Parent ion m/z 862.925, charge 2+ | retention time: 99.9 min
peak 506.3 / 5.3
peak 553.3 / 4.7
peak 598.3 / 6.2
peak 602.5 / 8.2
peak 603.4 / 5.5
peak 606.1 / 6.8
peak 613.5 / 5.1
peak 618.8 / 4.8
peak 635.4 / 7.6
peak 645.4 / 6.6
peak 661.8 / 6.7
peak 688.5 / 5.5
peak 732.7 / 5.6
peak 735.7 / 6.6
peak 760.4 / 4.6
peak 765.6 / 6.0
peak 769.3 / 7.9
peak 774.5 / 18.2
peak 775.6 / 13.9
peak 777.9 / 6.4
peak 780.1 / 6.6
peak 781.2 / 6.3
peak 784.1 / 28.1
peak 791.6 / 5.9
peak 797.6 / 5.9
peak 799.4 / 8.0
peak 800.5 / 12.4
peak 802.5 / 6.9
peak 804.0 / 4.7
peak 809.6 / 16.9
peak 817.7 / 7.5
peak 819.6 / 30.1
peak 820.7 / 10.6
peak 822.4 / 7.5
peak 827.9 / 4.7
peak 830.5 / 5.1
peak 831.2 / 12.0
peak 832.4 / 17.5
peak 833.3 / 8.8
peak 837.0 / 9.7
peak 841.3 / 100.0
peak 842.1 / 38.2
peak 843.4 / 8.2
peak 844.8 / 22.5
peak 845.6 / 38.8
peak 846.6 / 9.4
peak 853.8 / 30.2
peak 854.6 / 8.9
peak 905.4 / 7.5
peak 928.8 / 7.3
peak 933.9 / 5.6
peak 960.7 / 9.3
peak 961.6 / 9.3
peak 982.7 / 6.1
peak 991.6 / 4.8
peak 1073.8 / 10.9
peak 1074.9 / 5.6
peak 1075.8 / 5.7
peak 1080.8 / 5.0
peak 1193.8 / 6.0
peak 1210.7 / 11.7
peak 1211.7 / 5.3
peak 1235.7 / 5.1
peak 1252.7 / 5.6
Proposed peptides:
1. (+43.01)-DINEHLSVGDEVQVK, likely, 80%
Neutral mass: 1723.835 Da
Fragment assignments:
602.5	y5+
635.4	b5-NH3+
765.6	b6+
774.5	y7+
784.1	y14++
853.8	precursor-H2O++
960.7	y9+
991.6	b9-NH3+
1073.8	y10+
1074.9	y10+ isotope
1193.8	y11-NH3+
1210.7	y11+
1211.7	y11+ isotope
1235.7	b11-NH3+
1252.7	b11+

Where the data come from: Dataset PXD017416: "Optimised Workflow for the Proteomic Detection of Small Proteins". The sample analysed here came from Bacillus subtilis subsp. subtilis str. 168. Sample conditions: strain: 168 trp+; material: cells; extract: Lys-C digest; method: LTQ Orbitrap Elite, CID. The method of fragmentation was CID. Fragments were measured at unit resolution, so match them within 0.5 m/z.